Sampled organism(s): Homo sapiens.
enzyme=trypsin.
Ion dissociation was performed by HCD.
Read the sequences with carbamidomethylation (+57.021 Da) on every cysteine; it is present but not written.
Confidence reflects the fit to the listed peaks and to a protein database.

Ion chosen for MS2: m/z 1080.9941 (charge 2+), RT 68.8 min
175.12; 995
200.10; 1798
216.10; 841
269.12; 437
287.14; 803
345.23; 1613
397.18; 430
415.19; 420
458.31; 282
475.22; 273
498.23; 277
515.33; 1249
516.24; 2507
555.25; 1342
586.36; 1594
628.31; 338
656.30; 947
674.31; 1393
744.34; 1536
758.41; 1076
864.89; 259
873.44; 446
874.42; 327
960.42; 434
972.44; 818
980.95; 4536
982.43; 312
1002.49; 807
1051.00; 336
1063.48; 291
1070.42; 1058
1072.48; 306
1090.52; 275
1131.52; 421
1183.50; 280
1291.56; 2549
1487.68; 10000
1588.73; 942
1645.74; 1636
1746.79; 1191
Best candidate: [+43.0058]-GVSQTGTPVCEEDGDAGLGIR 99%
Theoretical neutral mass: 2159.9753 Da | Error: -0.8 ppm | Share of listed intensity explained: 82% | Cleavages seen: 16 of 20 | Protein: TP53-binding protein 1 (TP53BP1, Q12888) | Taxon: Homo sapiens
Explained peaks:
y14+: 1487.68
y12+: 1291.56
b5+: 516.24
b2+: 200.10
y16+: 1645.74
y3+: 345.23
y6+: 586.36
y14++: 744.34
b7+: 674.31
b6-H2O+: 555.25
y5+: 515.33
y17+: 1746.79
y8+: 758.41
y1+: 175.12
b7-H2O+: 656.30
y15+: 1588.73
int(SQ): 216.10
y19-H2O++: 972.44
y10+: 1002.49
b3+: 287.14
y9+: 873.44
b3-H2O+: 269.12
b4-H2O+: 397.18
y11+: 1131.52
b4+: 415.19
precursor-NH3++: 1072.48
y4+: 458.31
b5-H2O+: 498.23
y17-H2O++: 864.89